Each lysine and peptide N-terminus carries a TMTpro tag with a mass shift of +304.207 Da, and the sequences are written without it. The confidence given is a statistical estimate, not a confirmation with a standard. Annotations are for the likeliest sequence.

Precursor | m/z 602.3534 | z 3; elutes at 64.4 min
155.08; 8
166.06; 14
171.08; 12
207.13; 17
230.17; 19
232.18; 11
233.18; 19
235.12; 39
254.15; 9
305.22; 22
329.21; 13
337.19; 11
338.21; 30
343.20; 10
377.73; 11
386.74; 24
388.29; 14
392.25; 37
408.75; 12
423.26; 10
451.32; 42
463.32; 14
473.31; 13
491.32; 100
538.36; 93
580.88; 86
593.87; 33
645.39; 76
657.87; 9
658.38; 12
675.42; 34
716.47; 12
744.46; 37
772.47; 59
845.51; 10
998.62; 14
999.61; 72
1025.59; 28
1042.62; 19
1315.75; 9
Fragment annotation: 155.08 internal PG, 207.13 internal PH-CO, 235.12 internal PH, 254.15 internal VPG, 305.22 cleaved tag, 329.21 y3-H2O^2, 338.21 y3^2, 377.73 y4-H2O^2, 386.74 y4^2, 392.25 b1, 451.32 y1, 463.32 a2, 473.31 b2-H2O, 491.32 b2, 538.36 y2, 645.39 b4, 657.87 y10^2, 658.38 y10^2 isotope, 675.42 y3, 716.47 a5, 744.46 b5, 772.47 y4, 845.51 b6
Interpretation: SVPGVTSTPHSK
Confidence in the match: highly likely
Molecular formula: C67[13C]14H135N17[15N]4O24 | Monoisotopic mass: 1804.0340 Da | Error: +2.4 ppm | Explained intensity: 65% | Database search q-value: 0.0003 | From protein: PALM2-AKAP2 fusion protein (Pakap, O54931) | Residues: 208-219 | Precursor neutral mass: 1804.038 Da

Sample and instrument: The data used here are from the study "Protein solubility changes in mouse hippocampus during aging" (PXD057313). Material from Mus musculus was analysed. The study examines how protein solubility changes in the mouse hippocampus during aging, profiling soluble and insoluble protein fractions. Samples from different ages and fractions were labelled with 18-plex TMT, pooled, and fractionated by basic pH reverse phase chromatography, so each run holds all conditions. Recorded for this sample: run type: fraction series; material: hippocampus; fraction: 1. Protease for the digest: trypsin. Tandem mass spectra were obtained on Orbitrap Exploris 480 by means of HCD fragmentation.